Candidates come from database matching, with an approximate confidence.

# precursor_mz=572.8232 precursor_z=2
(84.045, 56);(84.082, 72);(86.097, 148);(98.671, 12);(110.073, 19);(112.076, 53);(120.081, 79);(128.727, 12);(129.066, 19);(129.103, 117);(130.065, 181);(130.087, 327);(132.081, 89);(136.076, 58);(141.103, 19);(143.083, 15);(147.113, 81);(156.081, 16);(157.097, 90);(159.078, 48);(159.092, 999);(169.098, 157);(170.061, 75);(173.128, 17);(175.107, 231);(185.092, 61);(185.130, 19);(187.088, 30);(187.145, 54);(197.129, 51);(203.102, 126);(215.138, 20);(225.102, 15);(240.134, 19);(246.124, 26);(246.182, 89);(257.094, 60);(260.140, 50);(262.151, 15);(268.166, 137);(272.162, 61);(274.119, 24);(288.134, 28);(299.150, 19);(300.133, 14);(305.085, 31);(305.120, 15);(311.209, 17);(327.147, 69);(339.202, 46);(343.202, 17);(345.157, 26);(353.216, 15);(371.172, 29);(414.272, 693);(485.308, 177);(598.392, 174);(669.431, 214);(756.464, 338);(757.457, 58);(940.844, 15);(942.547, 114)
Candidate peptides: {"TTWSALAPAVK": "very strong, 99%"}
Formula: C53H85N13O15
Matched intensity: 79%
Protein: Carrier domain-containing protein (SMACR_07671, A0A8S9A141)
Location: 955-965
Protein's organism: Sordaria macrospora
Residues whose order the peaks leave open: P8-A9
Fragment assignments:
147.11,y1
246.18,y2
414.27,y4
485.31,y5
598.39,y6
669.43,y7
756.46,y8
942.55,y9
203.10,b2
129.10,y1-H2O
130.09,y1-NH3
185.09,b2-H2O
371.17,b3-H2O
175.11,a2
141.10,int(AP-CO)
159.08,int(SA)
169.10,int(AP)
185.13,int(AL)
240.13,int(APA)
246.12,int(WS-CO)
260.14,int(TW-CO)
268.17,int(PAV)
272.16,int(SAL)
274.12,int(WS)
288.13,int(TW)
327.15,int(WSA-H2O)
339.20,int(APAV)
345.16,int(WSA)
353.22,int(ALAP)
84.08,imm. K-NH3
86.10,imm. L/I
159.09,imm. W

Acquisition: Species: Sordaria macrospora. The sample: genotype: wild type; medium: SWG medium. Proteins were proteolysed with trypsin. Mass spectrometer Q Exactive HF, fragmentation HCD.